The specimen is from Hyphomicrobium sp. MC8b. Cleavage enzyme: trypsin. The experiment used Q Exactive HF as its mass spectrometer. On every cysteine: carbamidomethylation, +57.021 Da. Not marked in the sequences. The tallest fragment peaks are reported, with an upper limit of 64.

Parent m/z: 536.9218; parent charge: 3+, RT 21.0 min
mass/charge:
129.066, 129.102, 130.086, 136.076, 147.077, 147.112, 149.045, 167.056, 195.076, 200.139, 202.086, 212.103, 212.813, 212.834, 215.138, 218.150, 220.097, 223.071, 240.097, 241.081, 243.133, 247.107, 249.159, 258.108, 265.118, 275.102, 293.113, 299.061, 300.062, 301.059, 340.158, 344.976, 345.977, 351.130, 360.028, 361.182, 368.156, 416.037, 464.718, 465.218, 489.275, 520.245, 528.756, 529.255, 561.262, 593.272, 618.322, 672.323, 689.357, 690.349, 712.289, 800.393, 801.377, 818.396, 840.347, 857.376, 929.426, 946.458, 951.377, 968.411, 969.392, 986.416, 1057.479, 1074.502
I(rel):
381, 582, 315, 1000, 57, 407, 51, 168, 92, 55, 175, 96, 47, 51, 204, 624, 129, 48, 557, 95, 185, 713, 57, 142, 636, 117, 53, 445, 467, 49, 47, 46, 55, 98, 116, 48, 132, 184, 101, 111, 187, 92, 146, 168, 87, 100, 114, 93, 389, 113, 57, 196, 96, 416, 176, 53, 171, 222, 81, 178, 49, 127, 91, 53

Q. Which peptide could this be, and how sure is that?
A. EYLEQQEAERDAK (99%)

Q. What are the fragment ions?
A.
- 129.102: y1-H2O
- 130.086: y1-NH3
- 136.076: immonium Y
- 147.112: y1
- 200.139: y2-H2O
- 215.138: internal LE-CO
- 218.150: y2
- 240.097: internal EQ-H2O
- 243.133: internal LE
- 258.108: internal EQ
- 265.118: a2
- 275.102: b2-H2O
- 293.113: b2
- 465.218: y8-NH3(2+)
- 489.275: y4
- 528.756: y9-H2O(2+)
- 529.255: y9-NH3(2+)
- 593.272: y10-H2O(2+)
- 618.322: y5
- 672.323: y6-NH3
- 689.357: y6
- 800.393: y7-H2O
- 801.377: y7-NH3
- 818.396: y7
- 929.426: y8-NH3
- 946.458: y8
- 1057.479: y9-NH3